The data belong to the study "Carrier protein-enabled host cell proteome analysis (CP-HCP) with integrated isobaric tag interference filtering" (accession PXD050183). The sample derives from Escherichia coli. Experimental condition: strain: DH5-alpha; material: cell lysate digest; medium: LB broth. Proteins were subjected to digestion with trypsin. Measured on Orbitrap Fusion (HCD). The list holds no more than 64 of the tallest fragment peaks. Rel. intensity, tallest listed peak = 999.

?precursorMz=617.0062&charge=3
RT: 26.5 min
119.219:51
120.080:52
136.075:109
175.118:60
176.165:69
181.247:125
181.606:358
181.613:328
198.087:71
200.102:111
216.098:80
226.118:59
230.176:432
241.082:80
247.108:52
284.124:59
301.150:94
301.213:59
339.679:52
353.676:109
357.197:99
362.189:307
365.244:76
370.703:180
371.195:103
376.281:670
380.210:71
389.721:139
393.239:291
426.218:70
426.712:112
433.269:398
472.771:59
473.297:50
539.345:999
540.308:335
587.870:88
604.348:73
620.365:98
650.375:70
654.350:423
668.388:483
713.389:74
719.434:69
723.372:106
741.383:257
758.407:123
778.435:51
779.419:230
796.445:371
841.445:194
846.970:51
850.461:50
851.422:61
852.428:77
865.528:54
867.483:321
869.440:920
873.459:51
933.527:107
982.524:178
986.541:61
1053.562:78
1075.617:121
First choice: [TMT6plex]-YFNSQIAQEYK[TMT6plex], firm, 99%
PTMs: a TMT 6/10/11-plex tag on the N-terminus and a TMT 6/10/11-plex tag on K11; Elemental formula: C80[13C]8H131N17[15N]2O24; Mass error: +7.8 ppm; Explained intensity: 60%; Bonds covered: 10 of 10; Protein match: 5'-deoxynucleotidase YfbR (yfbR, Q8XCV3); Location: 84-94; Protein's organism: Escherichia coli; Neutral mass: 1847.997 Da
Annotation:
  120.08 immonium F
  136.08 immonium Y
  198.09 int SQ-H2O
  216.10 int SQ
  365.24 a1+
  376.28 y1+
  389.72 y4-H2O++
  393.24 b1+
  539.35 y2+
  540.31 b2+
  650.38 y3-H2O+
  654.35 b3+
  668.39 y3+
  713.39 a4+
  723.37 b4-H2O+
  741.38 b4+
  778.44 y4-H2O+
  779.42 y4-NH3+
  796.45 y4+
  841.45 a5+
  850.46 y5-NH3+
  851.42 b5-H2O+
  852.43 b5-NH3+
  867.48 y5+
  869.44 b5+
  982.52 b6+
  1053.56 b7+